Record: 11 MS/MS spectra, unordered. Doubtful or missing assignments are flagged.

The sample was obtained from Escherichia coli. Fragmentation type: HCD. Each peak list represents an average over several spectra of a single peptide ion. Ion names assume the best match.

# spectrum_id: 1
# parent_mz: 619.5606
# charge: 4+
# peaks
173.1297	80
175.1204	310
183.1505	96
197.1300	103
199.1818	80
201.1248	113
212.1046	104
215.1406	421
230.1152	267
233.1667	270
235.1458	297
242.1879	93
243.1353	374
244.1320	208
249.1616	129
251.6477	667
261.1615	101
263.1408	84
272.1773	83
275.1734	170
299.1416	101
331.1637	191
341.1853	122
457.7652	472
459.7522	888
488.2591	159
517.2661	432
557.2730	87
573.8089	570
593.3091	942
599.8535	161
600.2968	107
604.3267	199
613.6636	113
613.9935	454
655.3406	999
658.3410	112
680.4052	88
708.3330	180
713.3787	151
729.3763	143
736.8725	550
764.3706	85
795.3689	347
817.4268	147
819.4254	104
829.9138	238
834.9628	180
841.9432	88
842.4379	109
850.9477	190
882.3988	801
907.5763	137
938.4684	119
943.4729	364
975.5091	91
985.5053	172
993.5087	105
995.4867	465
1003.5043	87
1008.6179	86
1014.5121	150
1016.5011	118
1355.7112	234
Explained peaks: 655.3406 [y11^2+]; 459.7522 [y8^2+]; 573.8089 [y10^2+]; 736.8725 [y12^2+]; 517.2661 [y9^2+]; 175.1204 [y1]; 233.1667 [a2]; 829.9138 [y13^2+]; 604.3267 [y5]; 985.5053 [b8-H2O]; 817.4268 [b7]; 1016.5011 [y9-NH3]; 261.1615 [b2]; 975.5091 [a8]; 1003.5043 [b8]
Sequence: FLKENGQWYYIDGTRPQFGR
Estimated confidence: 90%

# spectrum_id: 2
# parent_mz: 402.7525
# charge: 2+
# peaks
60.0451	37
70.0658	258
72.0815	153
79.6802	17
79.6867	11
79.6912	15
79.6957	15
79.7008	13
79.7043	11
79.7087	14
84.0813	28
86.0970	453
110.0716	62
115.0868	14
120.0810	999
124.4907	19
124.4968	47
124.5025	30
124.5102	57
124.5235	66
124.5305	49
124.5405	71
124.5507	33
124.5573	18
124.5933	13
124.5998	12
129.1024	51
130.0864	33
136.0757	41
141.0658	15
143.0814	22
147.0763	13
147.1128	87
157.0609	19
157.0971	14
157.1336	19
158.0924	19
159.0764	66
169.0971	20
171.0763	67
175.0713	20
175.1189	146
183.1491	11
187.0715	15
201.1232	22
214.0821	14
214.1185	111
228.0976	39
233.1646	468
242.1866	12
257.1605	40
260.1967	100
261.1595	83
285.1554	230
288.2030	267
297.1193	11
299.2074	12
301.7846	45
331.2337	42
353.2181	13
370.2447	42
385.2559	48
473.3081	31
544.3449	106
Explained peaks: 120.0810 [imm F]; 233.1646 [a2]; 86.0970 [imm L/I]; 285.1554 [internal AAAA]; 214.1185 [internal AAA]; 544.3449 [y6]; 260.1967 [y2]; 147.1128 [y1]; 261.1595 [b2]; 129.1024 [y1-H2O]; 331.2337 [y3]; 130.0864 [y1-NH3]; 473.3081 [y5]; 84.0813 [imm K-NH3]; 143.0814 [internal AA]; 115.0868 [internal AA-CO]; 242.1866 [y2-H2O]
Sequence: FLAAAAIK
Estimated confidence: 99%

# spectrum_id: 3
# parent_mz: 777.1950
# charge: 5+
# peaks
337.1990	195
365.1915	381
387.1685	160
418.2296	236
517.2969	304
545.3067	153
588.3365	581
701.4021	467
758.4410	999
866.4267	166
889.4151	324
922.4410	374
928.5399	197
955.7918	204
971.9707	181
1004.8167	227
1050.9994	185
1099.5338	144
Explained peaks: 758.4410 [y8]; 588.3365 [y6]; 365.1915 [b4]; 517.2969 [y5]; 418.2296 [y4]; 928.5399 [y10]; 337.1990 [a4]
Sequence: GGLHPFPWRGESEYDVLSVGHSSTSISAGIGIAVAAEK
Estimated confidence: 60%

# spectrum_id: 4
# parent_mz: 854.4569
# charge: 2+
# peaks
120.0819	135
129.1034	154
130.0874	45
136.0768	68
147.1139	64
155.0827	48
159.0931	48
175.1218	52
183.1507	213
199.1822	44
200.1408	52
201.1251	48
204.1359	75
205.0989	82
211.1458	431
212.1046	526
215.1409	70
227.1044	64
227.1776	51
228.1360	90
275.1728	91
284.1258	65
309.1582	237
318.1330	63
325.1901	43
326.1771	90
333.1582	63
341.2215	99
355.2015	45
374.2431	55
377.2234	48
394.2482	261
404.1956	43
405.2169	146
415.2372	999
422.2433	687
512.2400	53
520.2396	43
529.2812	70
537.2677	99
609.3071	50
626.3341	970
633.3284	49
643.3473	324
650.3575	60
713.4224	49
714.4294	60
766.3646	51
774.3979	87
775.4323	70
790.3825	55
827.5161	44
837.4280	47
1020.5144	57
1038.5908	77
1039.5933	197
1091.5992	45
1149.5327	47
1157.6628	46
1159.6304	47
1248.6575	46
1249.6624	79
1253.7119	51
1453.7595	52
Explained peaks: 129.1034 [y1-H2O]; 120.0819 [imm F]; 275.1728 [y3]; 205.0989 [b2]; 204.1359 [y2]; 147.1139 [y1]; 333.1582 [b3]; 374.2431 [y4]; 1157.6628 [y12]; 130.0874 [y1-NH3]; 404.1956 [b4]
Sequence: GFQAFADKVLDAAVAGK
Estimated confidence: 99%

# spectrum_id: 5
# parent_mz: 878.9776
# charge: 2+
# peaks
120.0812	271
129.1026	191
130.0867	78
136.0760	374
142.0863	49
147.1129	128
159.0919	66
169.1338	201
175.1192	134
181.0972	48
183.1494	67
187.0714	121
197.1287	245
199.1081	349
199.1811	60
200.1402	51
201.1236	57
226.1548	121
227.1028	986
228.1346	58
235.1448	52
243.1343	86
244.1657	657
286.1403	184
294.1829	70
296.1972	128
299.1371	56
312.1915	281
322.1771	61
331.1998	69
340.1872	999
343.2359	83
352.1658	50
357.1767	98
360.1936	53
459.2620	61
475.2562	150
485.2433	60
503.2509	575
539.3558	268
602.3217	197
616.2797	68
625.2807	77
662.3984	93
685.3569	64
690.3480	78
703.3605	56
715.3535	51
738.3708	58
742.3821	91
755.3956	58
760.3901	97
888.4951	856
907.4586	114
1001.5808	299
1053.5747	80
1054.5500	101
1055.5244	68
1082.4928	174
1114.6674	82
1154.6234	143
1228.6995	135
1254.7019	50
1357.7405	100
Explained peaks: 888.4951 [y8]; 1001.5808 [y9]; 120.0812 [imm F]; 286.1403 [b3]; 175.1192 [y1]; 187.0714 [b2]; 662.3984 [y6]; 1114.6674 [y10]; 625.2807 [b6-H2O]; 738.3708 [b7-H2O]
Sequence: GEVLEN(+0.98)LIPEAFAVVR
Estimated confidence: 90%

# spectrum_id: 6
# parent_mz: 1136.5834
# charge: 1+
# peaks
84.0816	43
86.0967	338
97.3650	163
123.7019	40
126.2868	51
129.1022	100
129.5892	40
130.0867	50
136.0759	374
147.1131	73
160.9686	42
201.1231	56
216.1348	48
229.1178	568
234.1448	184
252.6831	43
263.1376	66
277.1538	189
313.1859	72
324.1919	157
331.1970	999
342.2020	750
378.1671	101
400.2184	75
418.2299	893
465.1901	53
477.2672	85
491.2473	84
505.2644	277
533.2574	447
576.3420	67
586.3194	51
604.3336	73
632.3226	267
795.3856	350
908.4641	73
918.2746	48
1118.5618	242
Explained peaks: 331.1970 [y3]; 418.2299 [y4]; 342.2020 [b3]; 229.1178 [b2]; 533.2574 [y5]; 136.0759 [imm Y]; 795.3856 [y7]; 86.0967 [imm L/I]; 505.2644 [b4]; 632.3226 [y6]; 1118.5618 [p-H2O]; 277.1538 [internal IY]; 234.1448 [y2]; 378.1671 [internal YVD]; 129.1022 [y1-H2O]; 477.2672 [a4]; 491.2473 [internal IYVD]; 400.2184 [y4-H2O]; 604.3336 [b5]; 908.4641 [y8]; 147.1131 [y1]; 313.1859 [y3-H2O]; 576.3420 [a5]; 263.1376 [internal YV]; 201.1231 [a2]; 465.1901 [internal YVDS]; 586.3194 [b5-H2O]; 216.1348 [y2-H2O]; 84.0816 [imm K-NH3]
Sequence: EVIYVDSPSK
Estimated confidence: 99%

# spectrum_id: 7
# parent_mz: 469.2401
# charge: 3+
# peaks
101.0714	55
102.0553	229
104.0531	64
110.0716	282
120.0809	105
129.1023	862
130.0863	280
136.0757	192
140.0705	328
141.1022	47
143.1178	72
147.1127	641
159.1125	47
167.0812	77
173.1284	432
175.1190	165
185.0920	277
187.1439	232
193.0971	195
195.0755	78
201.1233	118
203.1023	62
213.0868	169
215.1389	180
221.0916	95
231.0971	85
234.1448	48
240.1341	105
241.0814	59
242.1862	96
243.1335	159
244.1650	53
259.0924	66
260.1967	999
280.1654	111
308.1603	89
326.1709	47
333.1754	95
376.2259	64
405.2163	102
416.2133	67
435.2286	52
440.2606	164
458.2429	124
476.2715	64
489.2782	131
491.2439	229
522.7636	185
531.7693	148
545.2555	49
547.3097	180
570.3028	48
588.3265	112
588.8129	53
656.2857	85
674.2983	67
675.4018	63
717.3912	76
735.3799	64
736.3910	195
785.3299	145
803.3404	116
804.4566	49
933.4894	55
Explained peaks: 260.1967 [y2]; 129.1023 [y1-H2O]; 147.1127 [y1]; 130.0863 [y1-NH3]; 102.0553 [a1]; 522.7636 [y9-H2O^2+]; 547.3097 [y5]; 213.0868 [b2-H2O]; 531.7693 [y9^2+]; 242.1862 [y2-H2O]; 231.0971 [b2]; 416.2133 [internal KATD]; 476.2715 [y4]; 675.4018 [y6]; 203.1023 [a2]; 933.4894 [y8]; 326.1709 [b3-H2O]
Sequence: ETLEEEKATDIK
Estimated confidence: 99%

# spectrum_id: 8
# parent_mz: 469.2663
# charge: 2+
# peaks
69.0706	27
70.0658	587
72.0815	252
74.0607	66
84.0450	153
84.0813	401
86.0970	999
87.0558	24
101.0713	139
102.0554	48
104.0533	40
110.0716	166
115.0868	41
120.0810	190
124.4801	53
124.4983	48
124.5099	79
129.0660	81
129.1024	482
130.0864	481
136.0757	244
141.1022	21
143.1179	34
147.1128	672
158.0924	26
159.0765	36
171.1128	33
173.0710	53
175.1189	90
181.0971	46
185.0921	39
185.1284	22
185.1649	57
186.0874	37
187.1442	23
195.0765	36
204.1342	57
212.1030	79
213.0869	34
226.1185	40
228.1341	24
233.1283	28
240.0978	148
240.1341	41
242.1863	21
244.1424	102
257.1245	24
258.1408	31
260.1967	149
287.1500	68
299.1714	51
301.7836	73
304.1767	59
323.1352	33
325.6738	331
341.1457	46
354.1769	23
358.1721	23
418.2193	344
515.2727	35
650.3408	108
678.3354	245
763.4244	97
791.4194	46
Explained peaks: 86.0970 [imm L/I]; 147.1128 [y1]; 70.0658 [imm P]; 129.1024 [y1-H2O]; 130.0864 [y1-NH3]; 84.0813 [imm K-NH3]; 418.2193 [b3]; 678.3354 [b5]; 136.0757 [imm Y]; 120.0810 [imm F]; 260.1967 [y2]; 650.3408 [a5]; 763.4244 [a6]; 212.1030 [internal NP]; 287.1500 [b2-NH3]; 304.1767 [b2]; 791.4194 [b6]; 515.2727 [b4]; 258.1408 [b4^2+]; 87.0558 [imm N]; 242.1863 [y2-H2O]
Sequence: FRNPYIK
Estimated confidence: 98%

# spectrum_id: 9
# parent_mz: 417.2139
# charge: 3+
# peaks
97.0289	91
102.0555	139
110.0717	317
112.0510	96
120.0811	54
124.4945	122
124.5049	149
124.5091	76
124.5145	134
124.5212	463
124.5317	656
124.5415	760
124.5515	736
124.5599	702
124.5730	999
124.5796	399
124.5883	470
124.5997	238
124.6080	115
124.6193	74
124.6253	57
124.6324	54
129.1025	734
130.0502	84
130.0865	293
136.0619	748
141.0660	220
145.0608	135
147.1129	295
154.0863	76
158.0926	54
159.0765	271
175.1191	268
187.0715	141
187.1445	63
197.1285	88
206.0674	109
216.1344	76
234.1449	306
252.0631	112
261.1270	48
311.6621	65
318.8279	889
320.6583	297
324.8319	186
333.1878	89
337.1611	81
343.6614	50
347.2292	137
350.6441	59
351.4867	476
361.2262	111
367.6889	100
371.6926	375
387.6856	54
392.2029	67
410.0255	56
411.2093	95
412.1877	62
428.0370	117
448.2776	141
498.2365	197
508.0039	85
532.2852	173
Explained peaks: 129.1025 [y1-H2O]; 234.1449 [y2]; 147.1129 [y1]; 130.0865 [y1-NH3]; 159.0765 [a2]; 532.2852 [y9^2+]; 187.0715 [b2]; 448.2776 [y4]; 102.0555 [imm E]; 347.2292 [y3]; 411.2093 [p-H2O^3+]; 337.1611 [b6^2+]; 216.1344 [y2-H2O]
Sequence: GEKKDDETLSK
Estimated confidence: 90%

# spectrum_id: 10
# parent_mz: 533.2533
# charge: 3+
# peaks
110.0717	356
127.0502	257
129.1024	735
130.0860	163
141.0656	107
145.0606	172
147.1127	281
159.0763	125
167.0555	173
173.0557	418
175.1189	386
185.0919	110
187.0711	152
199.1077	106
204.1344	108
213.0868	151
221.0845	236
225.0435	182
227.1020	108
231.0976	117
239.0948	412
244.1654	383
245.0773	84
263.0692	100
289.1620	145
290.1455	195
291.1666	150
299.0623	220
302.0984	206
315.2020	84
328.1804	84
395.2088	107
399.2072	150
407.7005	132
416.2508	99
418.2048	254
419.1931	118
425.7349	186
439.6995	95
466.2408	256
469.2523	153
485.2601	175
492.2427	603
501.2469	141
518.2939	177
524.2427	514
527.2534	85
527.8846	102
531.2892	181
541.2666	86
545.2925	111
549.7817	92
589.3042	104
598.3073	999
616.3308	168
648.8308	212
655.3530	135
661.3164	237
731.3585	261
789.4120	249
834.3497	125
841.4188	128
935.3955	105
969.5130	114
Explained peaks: 598.3073 [y12^2+]; 129.1024 [y1-H2O]; 173.0557 [b2]; 110.0717 [imm H]; 147.1127 [y1]; 648.8308 [y13^2+]; 302.0984 [b3]; 518.2939 [y6]; 485.2601 [y10^2+]; 145.0606 [a2]; 130.0860 [y1-NH3]; 291.1666 [y3]; 655.3530 [y7]; 841.4188 [y9]; 969.5130 [y10]; 204.1344 [y2]; 589.3042 [y12-H2O^2+]; 549.7817 [y11^2+]; 541.2666 [y11-NH3^2+]; 527.2534 [p-H2O^3+]; 328.1804 [y7^2+]
Sequence: GDETPEKADHGGISGK
Estimated confidence: 99%

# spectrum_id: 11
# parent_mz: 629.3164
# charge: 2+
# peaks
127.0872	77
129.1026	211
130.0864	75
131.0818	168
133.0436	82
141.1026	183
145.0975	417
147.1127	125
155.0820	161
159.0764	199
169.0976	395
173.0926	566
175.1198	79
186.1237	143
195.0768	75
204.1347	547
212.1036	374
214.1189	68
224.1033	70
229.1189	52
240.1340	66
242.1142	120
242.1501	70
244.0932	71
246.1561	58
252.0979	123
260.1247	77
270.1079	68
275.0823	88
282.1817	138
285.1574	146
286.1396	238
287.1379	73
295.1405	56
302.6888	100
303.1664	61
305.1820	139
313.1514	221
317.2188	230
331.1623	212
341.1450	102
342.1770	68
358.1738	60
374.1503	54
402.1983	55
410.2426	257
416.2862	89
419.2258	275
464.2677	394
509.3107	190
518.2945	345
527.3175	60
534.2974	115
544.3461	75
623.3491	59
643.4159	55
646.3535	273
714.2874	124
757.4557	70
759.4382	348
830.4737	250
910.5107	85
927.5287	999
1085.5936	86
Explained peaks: 204.1347 [y2]; 317.2188 [y3]; 313.1514 [a4]; 129.1026 [y1-H2O]; 186.1237 [y2-H2O]; 147.1127 [y1]; 714.2874 [b7]; 252.0979 [b3-H2O]; 242.1142 [a3]; 341.1450 [b4]; 416.2862 [y4]; 133.0436 [imm C(cam)]; 544.3461 [y5]; 195.0768 [b2-H2O]; 130.0864 [y1-NH3]; 757.4557 [y7]; 270.1079 [b3]; 527.3175 [y5-NH3]; 643.4159 [y6]
Sequence: E(-18.01)TGAC(+57.02)NVQVIGK
Estimated confidence: 99%